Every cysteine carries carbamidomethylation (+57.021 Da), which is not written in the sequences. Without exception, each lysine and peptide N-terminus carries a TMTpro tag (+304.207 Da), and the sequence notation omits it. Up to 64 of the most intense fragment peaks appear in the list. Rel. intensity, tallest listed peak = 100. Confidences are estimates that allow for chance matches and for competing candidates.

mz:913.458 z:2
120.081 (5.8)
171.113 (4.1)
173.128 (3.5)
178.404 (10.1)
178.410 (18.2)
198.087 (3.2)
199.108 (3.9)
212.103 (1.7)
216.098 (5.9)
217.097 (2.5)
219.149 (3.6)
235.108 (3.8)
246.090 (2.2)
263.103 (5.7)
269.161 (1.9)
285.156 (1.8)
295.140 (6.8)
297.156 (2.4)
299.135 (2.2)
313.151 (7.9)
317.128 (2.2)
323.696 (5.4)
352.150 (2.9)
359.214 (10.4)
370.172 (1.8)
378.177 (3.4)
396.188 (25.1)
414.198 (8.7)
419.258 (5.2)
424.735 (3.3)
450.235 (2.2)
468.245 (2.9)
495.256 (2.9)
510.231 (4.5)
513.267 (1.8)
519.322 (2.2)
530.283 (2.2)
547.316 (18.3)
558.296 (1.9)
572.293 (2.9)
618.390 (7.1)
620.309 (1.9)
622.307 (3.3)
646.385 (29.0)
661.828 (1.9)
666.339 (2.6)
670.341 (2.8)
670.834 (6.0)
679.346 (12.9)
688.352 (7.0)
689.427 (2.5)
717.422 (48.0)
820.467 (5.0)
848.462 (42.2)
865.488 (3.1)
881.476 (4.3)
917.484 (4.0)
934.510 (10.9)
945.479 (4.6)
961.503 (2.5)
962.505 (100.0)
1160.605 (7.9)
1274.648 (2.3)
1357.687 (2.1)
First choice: NQVAMNPTNTVFDA, almost certain, 99%
Monoisotopic mass: 1824.9001 Da
Matched intensity: 68%
Backbone bonds with an ion: 9 of 13
Source protein: Heat shock cognate 71 kDa protein (HSPA8, P11142)
Neutral mass: 1824.901 Da
Cleavage: one end was not made by the enzyme
Residues whose order the peaks leave open: P7-T8, T10-V11, F12-A14
Peak labels:
120.081 (5.8) (F immonium)
171.113 (4.1) (internal VA)
173.128 (3.5) (?)
178.404 (10.1) (?)
178.410 (18.2) (?)
198.087 (3.2) (internal TN-H2O)
199.108 (3.9) (internal PT)
212.103 (1.7) (internal NP)
216.098 (5.9) (internal TN)
217.097 (2.5) (?)
219.149 (3.6) (?)
235.108 (3.8) (internal FD-CO)
246.090 (2.2) (internal MN)
263.103 (5.7) (internal FD)
269.161 (1.9) (?)
285.156 (1.8) (?)
295.140 (6.8) (internal NPT-H2O)
297.156 (2.4) (?)
299.135 (2.2) (?)
313.151 (7.9) (internal NPT)
317.128 (2.2) (internal AMN)
323.696 (5.4) (?)
352.150 (2.9) (y3)
359.214 (10.4) (?)
370.172 (1.8) (?)
378.177 (3.4) (?)
396.188 (25.1) (?)
414.198 (8.7) (internal PTNT)
419.258 (5.2) (b1)
424.735 (3.3) (?)
450.235 (2.2) (?)
468.245 (2.9) (?)
495.256 (2.9) (?)
510.231 (4.5) (?)
513.267 (1.8) (internal PTNTV)
519.322 (2.2) (a2)
530.283 (2.2) (?)
547.316 (18.3) (b2)
558.296 (1.9) (?)
572.293 (2.9) (?)
618.390 (7.1) (a3)
620.309 (1.9) (?)
622.307 (3.3) (?)
646.385 (29.0) (b3)
661.828 (1.9) (?)
666.339 (2.6) (?)
670.341 (2.8) (?)
670.834 (6.0) (?)
679.346 (12.9) (?)
688.352 (7.0) (?)
689.427 (2.5) (a4)
717.422 (48.0) (b4)
820.467 (5.0) (a5)
848.462 (42.2) (b5)
865.488 (3.1) (?)
881.476 (4.3) (?)
917.484 (4.0) (?)
934.510 (10.9) (a6)
945.479 (4.6) (b6-NH3)
961.503 (2.5) (?)
962.505 (100.0) (b6)
1160.605 (7.9) (b8)
1274.648 (2.3) (b9)
1357.687 (2.1) (b10-H2O)

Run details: Sample organism: Homo sapiens. The digesting enzyme was trypsin. The peptide ions were fragmented by HCD; the mass spectrometer was Orbitrap Fusion Lumos.